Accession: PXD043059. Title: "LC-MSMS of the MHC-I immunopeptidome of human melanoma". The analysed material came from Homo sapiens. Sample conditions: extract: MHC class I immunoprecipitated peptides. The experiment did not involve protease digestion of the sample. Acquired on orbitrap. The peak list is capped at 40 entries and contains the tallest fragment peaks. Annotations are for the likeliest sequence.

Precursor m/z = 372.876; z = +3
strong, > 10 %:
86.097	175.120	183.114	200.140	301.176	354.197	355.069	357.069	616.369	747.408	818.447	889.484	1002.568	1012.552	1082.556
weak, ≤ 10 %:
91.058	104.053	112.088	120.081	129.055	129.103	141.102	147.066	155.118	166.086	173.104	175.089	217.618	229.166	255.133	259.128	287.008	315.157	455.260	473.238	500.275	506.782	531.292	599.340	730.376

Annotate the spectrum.
| m/z | ion |
|---|---|
| 86.097 | imm L/I |
| 104.053 | imm M |
| 112.088 | imm R-NH3 |
| 175.120 | y1 |
| 200.140 | a2 |
| 500.275 | y3-NH3 |
| 599.340 | y4-NH3 |
| 616.369 | y4 |
| 730.376 | y5-NH3 |
| 747.408 | y5 |
| 818.447 | y6 |
| 889.484 | y7 |
| 1002.568 | y8 |

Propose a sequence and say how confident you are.
NLAAMVWRR
How sure: 0.99

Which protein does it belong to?
SREBP regulating gene protein (SPRING1, Q9H741), residues 3 to 11.

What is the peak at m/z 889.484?
Ion: y7. m/z: 889.484. Corresponds to the last 7 residues (AAMVWRR), charge 1+.

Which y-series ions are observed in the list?
y1, y4, y5, y6, y7 and y8.